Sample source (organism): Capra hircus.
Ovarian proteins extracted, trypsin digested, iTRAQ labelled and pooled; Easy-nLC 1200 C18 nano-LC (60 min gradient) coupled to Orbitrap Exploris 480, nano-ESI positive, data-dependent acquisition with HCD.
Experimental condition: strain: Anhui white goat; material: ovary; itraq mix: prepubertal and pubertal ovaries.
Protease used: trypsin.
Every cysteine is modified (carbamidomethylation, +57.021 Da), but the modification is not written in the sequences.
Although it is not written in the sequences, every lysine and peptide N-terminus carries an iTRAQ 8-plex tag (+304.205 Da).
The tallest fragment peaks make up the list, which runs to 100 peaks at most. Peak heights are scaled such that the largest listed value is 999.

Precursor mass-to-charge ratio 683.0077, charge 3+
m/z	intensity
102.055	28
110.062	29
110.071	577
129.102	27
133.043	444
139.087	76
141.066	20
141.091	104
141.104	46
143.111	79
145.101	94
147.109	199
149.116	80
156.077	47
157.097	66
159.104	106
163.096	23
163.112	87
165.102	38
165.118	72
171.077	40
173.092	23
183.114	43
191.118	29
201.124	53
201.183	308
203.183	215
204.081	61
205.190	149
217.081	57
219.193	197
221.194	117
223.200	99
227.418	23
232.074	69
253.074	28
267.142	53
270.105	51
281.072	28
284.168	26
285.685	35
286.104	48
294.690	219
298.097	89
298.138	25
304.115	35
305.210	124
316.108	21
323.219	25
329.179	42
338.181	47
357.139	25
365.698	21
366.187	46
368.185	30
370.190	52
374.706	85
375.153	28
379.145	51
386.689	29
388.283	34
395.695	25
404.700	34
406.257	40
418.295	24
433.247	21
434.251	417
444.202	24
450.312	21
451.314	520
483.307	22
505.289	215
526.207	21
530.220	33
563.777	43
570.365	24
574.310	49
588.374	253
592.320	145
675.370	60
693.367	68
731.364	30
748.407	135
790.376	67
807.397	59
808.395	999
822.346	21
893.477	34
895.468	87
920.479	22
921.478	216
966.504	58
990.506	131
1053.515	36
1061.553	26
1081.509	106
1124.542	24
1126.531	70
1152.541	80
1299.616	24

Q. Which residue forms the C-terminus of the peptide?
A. Lysine, symbol K.

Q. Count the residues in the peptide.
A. Residue count: 12.

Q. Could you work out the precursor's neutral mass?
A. Applying (m/z − 1.00728) × 3 yields 2046.001 Da.

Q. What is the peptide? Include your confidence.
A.
1. EASTDICAFCHK (0.99)

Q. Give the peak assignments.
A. 102.055 -> imm E | 110.071 -> imm H | 133.043 -> imm C(cam) | 204.081 -> int CA-CO | 217.081 -> int TD | 232.074 -> int CA | 286.104 -> int STD-H2O | 294.690 -> y2++ | 298.097 -> int CH | 304.115 -> int STD | 305.210 -> intact tag | 366.187 -> y3-NH3++ | 374.706 -> y3++ | 406.257 -> a1+ | 434.251 -> b1+ | 451.314 -> y1+ | 505.289 -> b2+ | 563.777 -> y6++ | 570.365 -> y2-H2O+ | 574.310 -> b3-H2O+ | 588.374 -> y2+ | 592.320 -> b3+ | 675.370 -> b4-H2O+ | 693.367 -> b4+ | 731.364 -> y3-NH3+ | 748.407 -> y3+ | 790.376 -> b5-H2O+ | 807.397 -> y11++ | 808.395 -> b5+ | 893.477 -> a6+ | 895.468 -> y4+ | 921.478 -> b6+ | 966.504 -> y5+ | 1053.515 -> a7+ | 1081.509 -> b7+ | 1124.542 -> a8+ | 1126.531 -> y6+ | 1152.541 -> b8+ | 1299.616 -> b9+